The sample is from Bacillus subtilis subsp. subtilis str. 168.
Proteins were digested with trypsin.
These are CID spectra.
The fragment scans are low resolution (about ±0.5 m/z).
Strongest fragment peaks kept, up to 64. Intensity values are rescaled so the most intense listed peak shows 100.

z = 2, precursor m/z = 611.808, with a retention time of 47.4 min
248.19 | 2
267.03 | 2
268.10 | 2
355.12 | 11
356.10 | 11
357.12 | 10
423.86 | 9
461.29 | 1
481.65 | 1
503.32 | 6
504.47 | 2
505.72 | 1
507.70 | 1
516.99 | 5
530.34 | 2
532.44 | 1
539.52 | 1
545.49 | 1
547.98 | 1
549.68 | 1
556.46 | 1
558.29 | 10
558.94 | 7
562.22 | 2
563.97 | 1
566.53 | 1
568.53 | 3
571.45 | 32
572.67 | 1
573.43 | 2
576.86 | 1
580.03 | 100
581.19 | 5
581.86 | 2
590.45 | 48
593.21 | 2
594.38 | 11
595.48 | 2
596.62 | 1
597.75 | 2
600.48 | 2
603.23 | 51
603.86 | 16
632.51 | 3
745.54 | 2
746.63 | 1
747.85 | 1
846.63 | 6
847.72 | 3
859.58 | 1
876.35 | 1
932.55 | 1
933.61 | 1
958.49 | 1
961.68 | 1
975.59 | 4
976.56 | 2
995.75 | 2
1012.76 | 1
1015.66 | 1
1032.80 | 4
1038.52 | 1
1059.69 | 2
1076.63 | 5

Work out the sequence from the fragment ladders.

A neutral mass of 1221.601 Da follows from the precursor at m/z 611.808 with charge 2+.

The y-ion series, read from the C-terminus, with a start of 19.018 (water plus a proton):
y2 248.19: +229.17 = a gap that fits D + N, or K/Q + T (order open)
y4 503.32: +255.13 = a gap that fits R + V (order open)
y5 632.51: +129.19 = E
y6 745.54: +113.03 = L/I
y7 846.63: +101.09 = T
y? 1032.80: +186.17 = a gap that fits W, or A + D, or E + G, or S + V (order open)
The whole peptide (MH+) lies 189.81 above the last y ion, matching an unread stretch

In the b series, reading runs from the N-terminus and begins at a proton (1.007):
b? 975.59: +974.58 = an unread stretch
b? 1076.63: +101.04 = T
The last b ion falls 127.97 short of MH+ minus water, which corresponds to K/Q

From these steps alone: [189.81][186.17]TLE[255.13]T(K/Q). Each L may be isoleucine.

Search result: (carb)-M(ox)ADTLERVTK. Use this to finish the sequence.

189.81: (carb)-M(ox), 190.041 by calculation
186.17: AD, 186.064 by calculation
255.13: RV, 255.170 by calculation
Its calculated mass is 1221.602 Da, and the precursor gives 1221.601.

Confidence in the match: good
Ion assignments:
  248.19 y2
  423.86 y7++
  503.32 y4
  504.47 y4 iso1
  516.99 y9++
  603.23 prec-H2O++
  632.51 y5
  745.54 y6
  746.63 y6 iso1
  846.63 y7
  847.72 y7 iso1
  975.59 b8
  976.56 b8 iso1
  1032.80 y9
  1076.63 b9